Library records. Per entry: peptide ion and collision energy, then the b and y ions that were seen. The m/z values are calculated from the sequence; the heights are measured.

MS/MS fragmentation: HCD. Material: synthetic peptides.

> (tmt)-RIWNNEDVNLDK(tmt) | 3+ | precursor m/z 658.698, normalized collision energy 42
[
[193.6393, 600] = b1^2
[376.2757, 8101] = y1
[386.2713, 900] = b1
[400.2425, 300] = b4^2
[457.2639, 900] = b5^2
[491.3027, 3601] = y2
[499.3554, 400] = b2
[521.7852, 1100] = b6^2
[579.2987, 10000] = b7^2
[604.3867, 1899] = y3
[628.8329, 600] = b8^2
[685.4347, 400] = b3
[685.8544, 800] = b9^2
[718.4297, 1899] = y4
[799.4776, 600] = b4
[817.4981, 900] = y5
[913.5206, 300] = b5
[932.5250, 400] = y6
[1157.5901, 1300] = b7
[1370.7014, 300] = b9
]

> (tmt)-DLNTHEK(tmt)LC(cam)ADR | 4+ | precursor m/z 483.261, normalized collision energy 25
[
[175.1190, 2700] = y1
[345.1971, 1400] = b1
[361.1830, 400] = y3
[405.7190, 1700] = b5^2
[419.8906, 2600] = y8^3
[432.9153, 2000] = b7^3
[453.5731, 1700] = y9^3
[458.2812, 900] = b2
[470.2403, 2300] = b6^2
[470.6100, 1801] = b8^3
[491.5874, 200] = y10^3
[496.2814, 4800] = y6^2
[521.2137, 1100] = y4
[523.9535, 500] = b9^3
[529.2821, 1899] = y11^3
[547.6325, 300] = b10^3
[560.8027, 10000] = y7^2
[572.3242, 2400] = b3
[585.9749, 5601] = b11^3
[629.3322, 4099] = y8^2
[634.2977, 900] = y5
[673.3718, 2600] = b4
[679.8560, 500] = y9^2
]

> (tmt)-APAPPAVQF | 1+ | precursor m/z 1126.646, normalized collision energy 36
[
[294.1448, 500] = y2
[301.2073, 5298] = b1
[393.2133, 200] = y3
[398.2601, 2400] = b2
[469.2972, 6802] = b3
[561.3031, 1500] = y5
[566.3500, 600] = b4
[658.3559, 10000] = y6
[734.4398, 1600] = b6
[826.4457, 200] = y8
[833.5082, 700] = b7
[961.5668, 200] = b8
]